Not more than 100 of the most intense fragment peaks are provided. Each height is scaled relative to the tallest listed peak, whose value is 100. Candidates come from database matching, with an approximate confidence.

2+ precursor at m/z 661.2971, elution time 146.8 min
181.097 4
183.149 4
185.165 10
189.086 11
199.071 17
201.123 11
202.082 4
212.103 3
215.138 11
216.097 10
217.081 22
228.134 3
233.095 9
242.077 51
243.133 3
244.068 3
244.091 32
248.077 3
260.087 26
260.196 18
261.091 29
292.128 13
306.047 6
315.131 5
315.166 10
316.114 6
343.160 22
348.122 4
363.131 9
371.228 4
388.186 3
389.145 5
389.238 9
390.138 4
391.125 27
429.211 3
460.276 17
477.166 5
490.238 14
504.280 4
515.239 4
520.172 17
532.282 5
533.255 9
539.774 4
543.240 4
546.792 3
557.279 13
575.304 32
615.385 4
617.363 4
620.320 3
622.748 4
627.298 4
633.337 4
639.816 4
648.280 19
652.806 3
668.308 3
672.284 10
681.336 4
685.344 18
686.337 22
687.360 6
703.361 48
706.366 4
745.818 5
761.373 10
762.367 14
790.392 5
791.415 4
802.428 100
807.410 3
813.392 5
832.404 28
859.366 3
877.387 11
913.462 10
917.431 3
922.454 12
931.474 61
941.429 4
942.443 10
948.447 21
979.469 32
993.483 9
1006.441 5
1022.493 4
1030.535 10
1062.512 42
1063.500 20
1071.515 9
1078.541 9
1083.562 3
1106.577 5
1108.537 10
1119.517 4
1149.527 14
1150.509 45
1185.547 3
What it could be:
* (carb)-SEMEVQDAELK, probability 99%
Modified residues: carbamylation on the N-terminus
Elemental formula: C53H88N14O23S
Calculated monoisotopic mass: 1320.5867 Da
Cleavages seen: 8 of 10
Protein: Proliferation-associated protein 2G4 (PA2G4, Q9UQ80)
Residues: 345-355
Fragment assignments: 215.138 (int EL-CO) | 216.097 (int QD-CO) | 228.134 (int VQ) | 233.095 (int EM-CO) | 242.077 (b2-H2O) | 243.133 (int EL) | 244.091 (int QD) | 260.087 (b2) | 260.196 (y2) | 261.091 (int EM) | 315.131 (int QDA) | 316.114 (int DAE) | 343.160 (int VQD) | 363.131 (a3) | 371.228 (y3-H2O) | 389.238 (y3) | 391.125 (b3) | 460.276 (y4) | 520.172 (b4) | 575.304 (y5) | 685.344 (y6-H2O) | 686.337 (y6-NH3) | 703.361 (y6) | 802.428 (y7) | 913.462 (y8-H2O) | 931.474 (y8) | 1062.512 (y9)

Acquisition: Sample species: Homo sapiens. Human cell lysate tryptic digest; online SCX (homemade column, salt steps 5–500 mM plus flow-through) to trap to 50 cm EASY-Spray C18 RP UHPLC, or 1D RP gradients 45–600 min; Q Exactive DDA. Experimental condition: material: cell lysate tryptic digest; method: 1D RP UHPLC-MS/MS, 480 min gradient. For digestion, trypsin was used. The fragmentation method was HCD.